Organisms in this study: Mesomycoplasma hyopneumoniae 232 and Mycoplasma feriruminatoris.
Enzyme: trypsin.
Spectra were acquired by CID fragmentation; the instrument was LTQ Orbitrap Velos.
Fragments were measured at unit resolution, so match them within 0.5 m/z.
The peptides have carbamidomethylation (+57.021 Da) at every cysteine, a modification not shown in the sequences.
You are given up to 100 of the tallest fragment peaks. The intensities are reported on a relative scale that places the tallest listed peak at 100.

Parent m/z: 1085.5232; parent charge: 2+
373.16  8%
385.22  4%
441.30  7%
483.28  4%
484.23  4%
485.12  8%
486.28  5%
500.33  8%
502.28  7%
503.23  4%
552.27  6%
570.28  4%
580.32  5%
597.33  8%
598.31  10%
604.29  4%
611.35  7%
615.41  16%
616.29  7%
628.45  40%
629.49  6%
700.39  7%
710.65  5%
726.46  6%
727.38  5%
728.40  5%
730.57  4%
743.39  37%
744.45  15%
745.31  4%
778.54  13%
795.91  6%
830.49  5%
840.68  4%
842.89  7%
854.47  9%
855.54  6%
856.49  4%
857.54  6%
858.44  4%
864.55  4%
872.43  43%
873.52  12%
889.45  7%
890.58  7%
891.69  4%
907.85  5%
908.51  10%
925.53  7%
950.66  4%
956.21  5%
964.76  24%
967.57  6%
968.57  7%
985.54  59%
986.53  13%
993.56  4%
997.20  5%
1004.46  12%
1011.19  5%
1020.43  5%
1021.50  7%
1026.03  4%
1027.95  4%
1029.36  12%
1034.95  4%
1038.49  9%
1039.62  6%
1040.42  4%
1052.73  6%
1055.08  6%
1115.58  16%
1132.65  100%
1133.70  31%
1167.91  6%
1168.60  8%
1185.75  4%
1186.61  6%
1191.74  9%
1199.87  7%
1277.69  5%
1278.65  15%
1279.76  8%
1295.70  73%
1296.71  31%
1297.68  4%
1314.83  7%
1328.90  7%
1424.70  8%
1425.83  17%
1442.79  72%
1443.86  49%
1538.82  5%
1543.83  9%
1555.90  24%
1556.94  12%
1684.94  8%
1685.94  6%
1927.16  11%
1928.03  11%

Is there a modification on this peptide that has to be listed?
No reportable modification.

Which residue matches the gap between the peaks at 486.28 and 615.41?
The two peaks differ by 129.13; this matches glutamate (E), residue mass 129.04.

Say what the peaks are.
- y5, 628.45
- y6, 743.39
- y7, 872.43
- y8, 985.54
- y9, 1132.65
- y10, 1295.70
- y11, 1442.79
- y12, 1555.90
- y12++, 778.54
- y13, 1684.94
- y15, 1928.03
- y15++, 964.76
- y16++, 1029.36
- b4, 486.28
- b5, 615.41
- b6, 728.40
- b8, 1038.49
- b9, 1185.75
- y5-NH3, 611.35
- y6-NH3, 726.46
- y7-H2O, 854.47
- y8-H2O, 967.57
- y8-NH3, 968.57
- y9-NH3, 1115.58
- y10-H2O, 1277.69
- y10-NH3, 1278.65
- y11-H2O, 1424.70
- y11-NH3, 1425.83
- y12-NH3, 1538.82
- b5-H2O, 597.33
- b5-NH3, 598.31
- b7-H2O, 857.54
- b8-NH3, 1021.50
- b9-NH3, 1168.60
- a6, 700.39
- b5 iso1, 616.29
- y5 iso1, 629.49
- y6 iso1, 744.45
- y7 iso1, 873.52
- y8 iso1, 986.53
- b8 iso1, 1039.62
- y9 iso1, 1133.70
- y10-NH3 iso1, 1279.76
- y10 iso1, 1296.71
- y11 iso1, 1443.86
- y12 iso1, 1556.94
- y13 iso1, 1685.94

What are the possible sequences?
IENEEIFYFLEDNNRPK
Conf.: high
Not ruled out: nothing close